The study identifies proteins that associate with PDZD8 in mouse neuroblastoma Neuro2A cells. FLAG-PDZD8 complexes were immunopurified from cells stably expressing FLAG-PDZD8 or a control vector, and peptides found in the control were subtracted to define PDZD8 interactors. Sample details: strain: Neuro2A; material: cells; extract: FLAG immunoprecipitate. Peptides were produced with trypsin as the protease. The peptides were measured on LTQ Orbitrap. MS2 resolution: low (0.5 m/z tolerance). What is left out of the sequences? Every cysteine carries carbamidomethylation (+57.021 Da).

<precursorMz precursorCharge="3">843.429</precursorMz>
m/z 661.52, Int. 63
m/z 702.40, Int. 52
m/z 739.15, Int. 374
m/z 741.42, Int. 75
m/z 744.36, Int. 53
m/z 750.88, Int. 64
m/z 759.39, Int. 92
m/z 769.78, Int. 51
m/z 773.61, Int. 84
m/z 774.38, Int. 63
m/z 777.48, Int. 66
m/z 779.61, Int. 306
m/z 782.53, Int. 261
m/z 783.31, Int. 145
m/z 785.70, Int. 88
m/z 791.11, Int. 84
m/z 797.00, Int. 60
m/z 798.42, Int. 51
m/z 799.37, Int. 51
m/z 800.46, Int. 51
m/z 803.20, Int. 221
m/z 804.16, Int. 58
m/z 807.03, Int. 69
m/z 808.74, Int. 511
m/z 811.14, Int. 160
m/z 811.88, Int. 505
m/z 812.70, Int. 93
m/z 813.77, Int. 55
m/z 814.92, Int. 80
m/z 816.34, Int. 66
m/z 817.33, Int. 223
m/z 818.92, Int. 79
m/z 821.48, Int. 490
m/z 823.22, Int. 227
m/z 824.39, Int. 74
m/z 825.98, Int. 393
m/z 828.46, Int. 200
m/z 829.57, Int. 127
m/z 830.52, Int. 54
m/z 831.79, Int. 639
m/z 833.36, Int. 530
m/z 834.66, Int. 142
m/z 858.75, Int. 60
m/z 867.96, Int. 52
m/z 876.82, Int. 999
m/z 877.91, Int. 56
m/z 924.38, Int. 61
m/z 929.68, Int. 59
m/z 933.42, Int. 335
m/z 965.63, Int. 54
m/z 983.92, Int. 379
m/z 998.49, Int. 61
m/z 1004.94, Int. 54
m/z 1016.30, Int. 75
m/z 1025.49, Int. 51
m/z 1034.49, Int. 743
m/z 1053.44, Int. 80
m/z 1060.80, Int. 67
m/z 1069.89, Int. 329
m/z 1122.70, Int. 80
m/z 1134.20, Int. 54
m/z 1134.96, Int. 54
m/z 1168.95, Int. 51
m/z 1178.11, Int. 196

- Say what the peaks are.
  y13++ at 739.15; b8-H2O at 759.39; y14-H2O++ at 773.61; b8 at 777.48; y14++ at 782.53; y22+++ at 785.70; b16++ at 803.20; y7 at 823.22; y7 isotope at 824.39; y15++ at 833.36; y16++ at 876.82; y17++ at 933.42; y18++ at 983.92; y19++ or b11-H2O at 1034.49; y20++ at 1069.89; y10 at 1122.70; y21++ at 1134.20

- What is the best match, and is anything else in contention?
  - SSSEATTLSTSPTRPTTLSLDFTK [99%]

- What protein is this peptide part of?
  Eukaryotic translation initiation factor 2-alpha kinase 3 (Eif2ak3, Q9Z2B5), residues 844 to 867.

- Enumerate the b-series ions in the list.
  b8 and b16.

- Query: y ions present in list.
  y7, y10, y13, y14, y15, y16, y17, y18, y20, y21 and y22.